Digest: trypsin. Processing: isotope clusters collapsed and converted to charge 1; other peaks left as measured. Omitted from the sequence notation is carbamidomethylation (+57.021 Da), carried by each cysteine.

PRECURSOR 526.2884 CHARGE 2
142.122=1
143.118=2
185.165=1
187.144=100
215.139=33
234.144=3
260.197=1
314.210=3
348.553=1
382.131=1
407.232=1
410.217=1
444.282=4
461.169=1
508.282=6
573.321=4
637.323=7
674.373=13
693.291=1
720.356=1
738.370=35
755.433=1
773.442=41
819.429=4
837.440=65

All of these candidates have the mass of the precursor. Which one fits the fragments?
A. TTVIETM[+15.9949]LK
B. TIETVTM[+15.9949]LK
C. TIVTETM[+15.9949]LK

(C)
b and y ions that find a matching peak: 4 for A, 5 for B and 8 for C.

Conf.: 99%
What each peak is:
- 187.144: a2+
- 215.139: b2+
- 260.197: y2+
- 314.210: b3+
- 407.232: y3+
- 410.217: y7-H2O++
- 444.282: y4-CH4SO+
- 508.282: y4+
- 573.321: y5-CH4SO+
- 637.323: y5+
- 674.373: y6-CH4SO+
- 720.356: y6-H2O+
- 738.370: y6+
- 773.442: y7-CH4SO+
- 819.429: y7-H2O+
- 837.440: y7+